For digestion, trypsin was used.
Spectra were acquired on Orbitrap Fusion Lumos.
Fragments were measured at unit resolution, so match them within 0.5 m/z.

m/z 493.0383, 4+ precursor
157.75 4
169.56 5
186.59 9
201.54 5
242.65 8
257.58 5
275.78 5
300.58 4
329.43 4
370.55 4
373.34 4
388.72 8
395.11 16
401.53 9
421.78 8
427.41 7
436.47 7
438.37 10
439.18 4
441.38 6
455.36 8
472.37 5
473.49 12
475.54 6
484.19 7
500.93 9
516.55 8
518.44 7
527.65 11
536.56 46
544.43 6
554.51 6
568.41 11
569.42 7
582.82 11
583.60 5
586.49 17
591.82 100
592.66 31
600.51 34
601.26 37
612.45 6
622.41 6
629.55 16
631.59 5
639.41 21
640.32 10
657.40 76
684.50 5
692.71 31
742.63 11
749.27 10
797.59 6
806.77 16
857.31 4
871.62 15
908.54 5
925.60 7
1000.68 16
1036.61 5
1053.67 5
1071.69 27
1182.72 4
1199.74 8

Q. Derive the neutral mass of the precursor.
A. That works out to 1968.124 Da: (m/z − 1.00728) × 4.

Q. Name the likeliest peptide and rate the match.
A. GQATDIAIQAEEILKLKK [0.99]

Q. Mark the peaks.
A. 436.47 -> y7 2+, 438.37 -> y11 3+, 500.93 -> y8 2+, 516.55 -> y4, 527.65 -> y9-H2O 2+, 536.56 -> y9 2+, 568.41 -> b6-H2O, 586.49 -> b6, 600.51 -> y10 2+, 629.55 -> y5, 639.41 -> b7-H2O, 657.40 -> b7, 692.71 -> y12 2+, 742.63 -> y6, 749.27 -> y13 2+, 797.59 -> y14-H2O 2+, 806.77 -> y14 2+, 857.31 -> y15 2+, 871.62 -> y7, 1000.68 -> y8, 1071.69 -> y9, 1199.74 -> y10